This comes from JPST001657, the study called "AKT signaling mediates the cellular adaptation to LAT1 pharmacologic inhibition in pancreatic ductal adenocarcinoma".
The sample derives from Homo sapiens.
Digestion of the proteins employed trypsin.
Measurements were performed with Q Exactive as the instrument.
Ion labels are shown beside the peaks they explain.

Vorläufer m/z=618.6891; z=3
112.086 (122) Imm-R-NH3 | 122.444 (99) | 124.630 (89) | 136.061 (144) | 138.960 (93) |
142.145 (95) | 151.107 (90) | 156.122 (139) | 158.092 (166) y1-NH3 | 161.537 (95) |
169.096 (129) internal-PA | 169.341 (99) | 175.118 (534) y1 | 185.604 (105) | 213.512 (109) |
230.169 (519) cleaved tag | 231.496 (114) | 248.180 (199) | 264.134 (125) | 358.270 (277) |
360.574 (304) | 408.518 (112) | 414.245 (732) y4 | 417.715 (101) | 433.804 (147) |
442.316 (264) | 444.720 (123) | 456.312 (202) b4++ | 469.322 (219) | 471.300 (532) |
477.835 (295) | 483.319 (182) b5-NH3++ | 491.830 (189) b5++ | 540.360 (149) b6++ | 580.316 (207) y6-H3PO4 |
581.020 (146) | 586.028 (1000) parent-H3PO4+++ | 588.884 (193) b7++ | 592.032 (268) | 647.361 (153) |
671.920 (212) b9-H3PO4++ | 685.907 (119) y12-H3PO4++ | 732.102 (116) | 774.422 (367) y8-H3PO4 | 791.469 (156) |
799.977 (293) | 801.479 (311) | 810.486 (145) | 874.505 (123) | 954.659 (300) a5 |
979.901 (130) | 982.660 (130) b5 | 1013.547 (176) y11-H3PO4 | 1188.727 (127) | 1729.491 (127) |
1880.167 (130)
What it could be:
1) (+229.16)-RK(+229.16)PAAPPPS(+79.97)PAAR | 99%
Modifications: a TMT 6/10/11-plex tag on the N-terminus, a TMT 6/10/11-plex tag on K2 and phosphorylation on S9; Calculated monoisotopic mass: 1853.0442 Da; Precursor error: +0.7 ppm; Explained intensity: 48%; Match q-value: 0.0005; Measured neutral mass: 1853.045 Da; Residues whose order the peaks leave open: R1-A4, P8-S9, P10-A12